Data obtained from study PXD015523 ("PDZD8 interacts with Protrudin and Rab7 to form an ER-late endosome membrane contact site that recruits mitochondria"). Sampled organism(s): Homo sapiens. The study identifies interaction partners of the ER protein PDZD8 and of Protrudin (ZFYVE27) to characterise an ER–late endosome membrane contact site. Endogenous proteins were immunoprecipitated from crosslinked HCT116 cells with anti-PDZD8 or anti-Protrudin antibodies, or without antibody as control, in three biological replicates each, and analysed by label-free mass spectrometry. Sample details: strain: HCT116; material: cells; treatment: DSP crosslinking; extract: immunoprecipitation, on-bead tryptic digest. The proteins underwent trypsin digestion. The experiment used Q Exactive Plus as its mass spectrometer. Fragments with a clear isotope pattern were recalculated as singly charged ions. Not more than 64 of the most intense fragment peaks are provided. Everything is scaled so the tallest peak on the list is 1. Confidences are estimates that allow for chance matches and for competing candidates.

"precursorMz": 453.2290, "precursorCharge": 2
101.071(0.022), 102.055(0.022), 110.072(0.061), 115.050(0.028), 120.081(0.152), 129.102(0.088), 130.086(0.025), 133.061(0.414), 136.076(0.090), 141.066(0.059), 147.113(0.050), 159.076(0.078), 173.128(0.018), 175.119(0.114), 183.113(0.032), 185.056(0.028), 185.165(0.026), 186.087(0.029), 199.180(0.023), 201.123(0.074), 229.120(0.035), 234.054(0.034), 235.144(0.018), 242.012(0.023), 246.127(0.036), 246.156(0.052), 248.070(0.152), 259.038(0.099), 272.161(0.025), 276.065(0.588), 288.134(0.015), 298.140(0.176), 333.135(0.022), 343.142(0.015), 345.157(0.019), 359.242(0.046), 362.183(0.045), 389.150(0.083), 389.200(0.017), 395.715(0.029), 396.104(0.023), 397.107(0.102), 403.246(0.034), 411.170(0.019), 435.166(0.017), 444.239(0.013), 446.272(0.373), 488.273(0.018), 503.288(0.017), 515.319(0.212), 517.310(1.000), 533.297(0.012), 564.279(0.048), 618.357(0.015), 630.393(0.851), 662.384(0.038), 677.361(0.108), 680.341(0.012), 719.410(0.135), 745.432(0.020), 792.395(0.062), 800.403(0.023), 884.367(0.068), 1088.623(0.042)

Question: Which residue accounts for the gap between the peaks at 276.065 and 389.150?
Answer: The step is 113.085; leucine or isoleucine (L/I) has residue mass 113.084 and matches it.

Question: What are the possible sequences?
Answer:
- DC[Carbamidomethyl]LASIAR - very high, 99%

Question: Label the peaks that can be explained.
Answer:
| m/z | ion |
|---|---|
| 175.119 | y1 |
| 246.156 | y2 |
| 359.242 | y3 |
| 446.272 | y4 |
| 517.310 | y5 |
| 630.393 | y6 |
| 395.715 | y7^2 |
| 276.065 | b2 |
| 389.150 | b3 |
| 248.070 | a2 |
| 141.066 | int(AS-H2O) |
| 159.076 | int(AS) |
| 173.128 | int(SI-CO) |
| 183.113 | int(SI-H2O) |
| 201.123 | int(SI) |
| 272.161 | int(LAS) |
| 345.157 | int(C[Carbamidomethyl]LA) |

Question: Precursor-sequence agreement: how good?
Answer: theoretical_mz=453.2291; error=-0.2 ppm.

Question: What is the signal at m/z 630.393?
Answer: The peak at m/z 630.393 is assigned to y6, which represents the last 6 residues (LASIAR), charge 1+.

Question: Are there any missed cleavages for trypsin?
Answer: None present.